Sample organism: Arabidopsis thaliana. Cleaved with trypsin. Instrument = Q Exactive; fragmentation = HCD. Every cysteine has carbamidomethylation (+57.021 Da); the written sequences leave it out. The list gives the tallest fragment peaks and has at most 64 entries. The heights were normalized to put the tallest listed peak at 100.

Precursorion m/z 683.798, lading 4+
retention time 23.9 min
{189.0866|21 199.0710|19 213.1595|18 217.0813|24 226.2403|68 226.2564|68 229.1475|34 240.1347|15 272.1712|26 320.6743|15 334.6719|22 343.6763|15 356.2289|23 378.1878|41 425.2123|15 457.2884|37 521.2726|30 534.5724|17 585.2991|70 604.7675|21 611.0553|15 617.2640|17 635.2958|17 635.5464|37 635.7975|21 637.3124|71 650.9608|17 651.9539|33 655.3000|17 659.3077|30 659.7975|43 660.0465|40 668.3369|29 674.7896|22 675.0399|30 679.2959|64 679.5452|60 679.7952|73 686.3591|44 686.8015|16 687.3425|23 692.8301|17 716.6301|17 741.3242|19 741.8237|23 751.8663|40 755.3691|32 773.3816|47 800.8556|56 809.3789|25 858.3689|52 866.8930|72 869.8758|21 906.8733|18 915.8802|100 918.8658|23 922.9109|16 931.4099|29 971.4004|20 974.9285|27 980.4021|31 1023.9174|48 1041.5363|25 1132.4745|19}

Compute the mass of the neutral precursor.
Evaluating 4 × (m/z − 1.00728) gives 2731.163 Da.

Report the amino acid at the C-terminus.
R = arginine.

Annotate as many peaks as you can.
int. TS at 189.0866, int. DT-H2O at 199.0710, int. DT at 217.0813, y4(2+) at 229.1475, b2-NH3 at 240.1347, y2 at 272.1712, b6-H2O(2+) at 334.6719, b6(2+) at 343.6763, b3 at 356.2289, b7-H2O(2+) at 378.1878, y4 at 457.2884, y9(2+) at 521.2726, b5 at 585.2991, y10(2+) at 604.7675, b11(2+) at 617.2640, y11-H3PO4(2+) at 637.3124, precursor-H3PO4(4+) at 659.3077, b6-H2O at 668.3369, precursor-H2O(4+) at 679.2959, precursor-NH3(4+) at 679.5452, precursor-NH3(4+) M+1 at 679.7952, y6 at 687.3425, y18(3+) at 716.6301, y12-H2O(2+) at 741.3242, y12-NH3(2+) at 741.8237, y13-H3PO4(2+) at 751.8663, b7-H2O at 755.3691, b7 at 773.3816, y13(2+) at 800.8556, y14-H3PO4(2+) at 809.3789, y14(2+) at 858.3689, y15-H3PO4(2+) at 866.8930, y15-H2O(2+) at 906.8733, y15(2+) at 915.8802, y16-H3PO4(2+) at 931.4099, y16-H2O(2+) at 971.4004, y17-H3PO4(2+) at 974.9285, y16(2+) at 980.4021, y17(2+) at 1023.9174, y9 at 1041.5363, b10 at 1132.4745

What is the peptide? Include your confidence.
1) KQVNDTSEDDTQYS(ph)PKEDDGKPR [0.99]

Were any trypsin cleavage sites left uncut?
2 altogether: after K1 and K16.